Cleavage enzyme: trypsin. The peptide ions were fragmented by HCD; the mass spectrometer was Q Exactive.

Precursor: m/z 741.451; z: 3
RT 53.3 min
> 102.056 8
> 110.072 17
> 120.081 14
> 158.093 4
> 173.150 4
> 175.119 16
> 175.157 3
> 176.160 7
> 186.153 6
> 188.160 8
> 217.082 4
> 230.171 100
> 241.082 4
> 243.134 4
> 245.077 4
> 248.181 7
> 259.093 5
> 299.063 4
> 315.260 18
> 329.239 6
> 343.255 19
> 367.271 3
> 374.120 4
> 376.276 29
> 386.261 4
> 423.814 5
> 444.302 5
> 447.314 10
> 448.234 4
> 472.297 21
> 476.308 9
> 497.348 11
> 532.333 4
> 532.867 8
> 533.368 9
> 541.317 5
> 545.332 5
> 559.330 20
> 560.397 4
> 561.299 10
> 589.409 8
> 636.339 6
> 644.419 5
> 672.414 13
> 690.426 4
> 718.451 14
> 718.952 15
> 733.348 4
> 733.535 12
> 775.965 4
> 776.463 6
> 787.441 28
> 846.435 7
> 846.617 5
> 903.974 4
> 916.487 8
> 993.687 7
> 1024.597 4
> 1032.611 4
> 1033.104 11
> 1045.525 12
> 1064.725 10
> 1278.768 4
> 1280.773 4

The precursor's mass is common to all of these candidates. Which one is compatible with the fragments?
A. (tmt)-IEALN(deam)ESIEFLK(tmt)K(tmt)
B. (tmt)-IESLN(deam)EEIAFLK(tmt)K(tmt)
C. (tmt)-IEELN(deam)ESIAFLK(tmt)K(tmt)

(B)

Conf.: 99%
What each peak is:
230.171: cleaved tag
376.276: y1
787.441: b5
472.297: b2
559.330: b3
343.255: b1
315.260: a1
718.952: y8 2+ 13C
120.081: imm. F
718.451: y8 2+
672.414: b4
1045.525: b7
733.535: y2
497.348: y4 2+
1064.725: y5
533.368: y5 2+ 13C
102.056: imm. E
916.487: b6
532.867: y5 2+
589.409: y6 2+
993.687: y4
776.463: y9 2+ 13C
423.814: y3 2+
846.617: y3
644.419: a4
444.302: a2
541.317: b3-H2O
259.093: int. EE
217.082: int. ES
775.965: y9 2+
243.134: int. EI
245.077: int. N(deam)E
374.120: int. N(deam)EE
241.082: int. EE-H2O
367.271: y2 2+